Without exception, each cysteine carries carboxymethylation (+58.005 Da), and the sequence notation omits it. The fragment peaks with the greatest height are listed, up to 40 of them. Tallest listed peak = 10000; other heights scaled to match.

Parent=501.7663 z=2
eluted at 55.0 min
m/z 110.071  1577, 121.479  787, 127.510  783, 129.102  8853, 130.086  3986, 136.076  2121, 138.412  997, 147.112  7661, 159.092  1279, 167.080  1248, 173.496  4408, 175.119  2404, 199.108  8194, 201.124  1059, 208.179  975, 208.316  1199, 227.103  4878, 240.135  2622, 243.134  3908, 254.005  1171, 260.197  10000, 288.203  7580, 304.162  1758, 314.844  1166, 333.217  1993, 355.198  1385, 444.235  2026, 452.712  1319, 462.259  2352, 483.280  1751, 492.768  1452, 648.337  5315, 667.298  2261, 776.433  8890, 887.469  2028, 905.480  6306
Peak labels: 129.10 -> y1-H2O, 130.09 -> y1-NH3, 147.11 -> y1, 159.09 -> imm(W), 199.11 -> a2, 227.10 -> b2, 333.22 -> y3, 355.20 -> b3, 444.24 -> y7-H2O^2, 462.26 -> y4, 492.77 -> parent-H2O^2, 648.34 -> y5, 776.43 -> y6, 887.47 -> y7-H2O, 905.48 -> y7
Likeliest peptide: PEKWESVK (confidence 99%)
Mods: none | Precursor mass error: -0.1 ppm | Explained intensity: 57% | Backbone bonds with an ion: 6 of 7 | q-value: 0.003 | Taxon: Homo sapiens | Precursor neutral mass: 1001.518 Da | Order not shown by the fragments: S6-V7

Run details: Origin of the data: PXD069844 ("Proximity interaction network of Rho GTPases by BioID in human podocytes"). The sample originates from Homo sapiens. Sample details: material: immortalized podocytes, streptavidin pulldown. The digestion used trypsin. What were the spectra measured on? Orbitrap Fusion.